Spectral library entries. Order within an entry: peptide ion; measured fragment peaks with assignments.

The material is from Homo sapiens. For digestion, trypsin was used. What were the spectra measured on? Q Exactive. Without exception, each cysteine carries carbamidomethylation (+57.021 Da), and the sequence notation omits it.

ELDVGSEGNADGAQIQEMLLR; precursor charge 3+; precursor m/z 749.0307
175.119 2 = y1+
197.129 2
215.139 3 = a2+
225.123 3 = b2-H2O+
229.119 1 = int(LD)
242.150 1 = int(QI)
244.093 2 = int(ADG)
288.202 3 = y2+
340.150 4 = b3-H2O+
358.162 4 = b3+
401.287 4 = y3+
408.200 1
411.223 2
422.682 1
496.243 2 = b5-H2O+
507.284 2
516.206 2
532.326 17 = y4+
628.339 4
636.308 4
661.371 33 = y5+
772.407 12 = y6-NH3+
789.430 100 = y6+
902.513 91 = y7+
1013.547 20 = y8-NH3+
1030.568 51 = y8+
1158.629 36 = y10+
1273.654 31 = y11+
Estimated confidence: 0.99

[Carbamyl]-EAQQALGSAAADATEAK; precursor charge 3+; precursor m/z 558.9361
120.081 1
136.076 1
143.082 1 = int(AA)
145.061 4 = a1+
147.113 2 = y1+
155.082 3
173.056 9 = b1+
183.077 1
198.088 1
200.103 4 = int(AQ)
201.124 1 = y2-NH3+
210.026 1
211.144 1
215.139 3
218.151 5 = y2+
226.119 4
227.175 1
240.098 3
242.151 2 = int(ALG)
244.093 3 = b2+
246.181 2
258.109 2 = int(AAD)
260.197 2
311.136 6
315.167 1
328.162 7 = int(AQQ)
329.183 3 = y3-H2O+
345.180 6
347.193 4 = y3+
356.234 1
369.144 1
372.151 2 = b3+
384.226 1
399.200 1 = int(AQQA)
422.681 1
424.217 1 = y9++
448.240 8 = y4+
456.319 15
465.277 56
470.190 2
474.237 2
488.201 2
500.210 10 = b4+
510.233 3
519.278 24 = y5+
523.260 2
541.223 4
554.227 6 = b5-NH3+
571.248 31 = b5+
634.307 48 = y6+
705.342 69 = y7+
776.376 62 = y8+
790.397 12
832.495 100
847.415 16 = y9+
903.481 35
929.542 29
991.470 53 = y11+
Estimated confidence: 0.90

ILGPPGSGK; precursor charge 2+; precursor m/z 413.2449
120.081 2
127.087 4 = int(GP-CO)
129.102 4 = y1-H2O+
130.086 2 = y1-NH3+
136.076 2
141.102 1
143.118 2
147.113 3 = y1+
155.081 5 = int(GP)
158.093 2
173.129 1
175.119 8
187.144 1
199.181 14 = a2+
201.123 4
226.119 2
227.176 2 = b2+
240.133 1
247.165 1
249.097 2
257.161 7
258.145 2
267.108 12
271.652 2 = y6++
288.202 2
291.167 3 = y3+
296.136 10
345.225 15
363.214 6
416.262 49
425.259 4
445.241 21 = y5+
453.210 5
513.315 20
515.260 8
542.297 27 = y6+
549.245 5
554.309 5
570.337 27
588.374 7
599.316 100 = y7+
639.507 6
712.397 11 = y8+
725.414 38
Estimated confidence: 0.99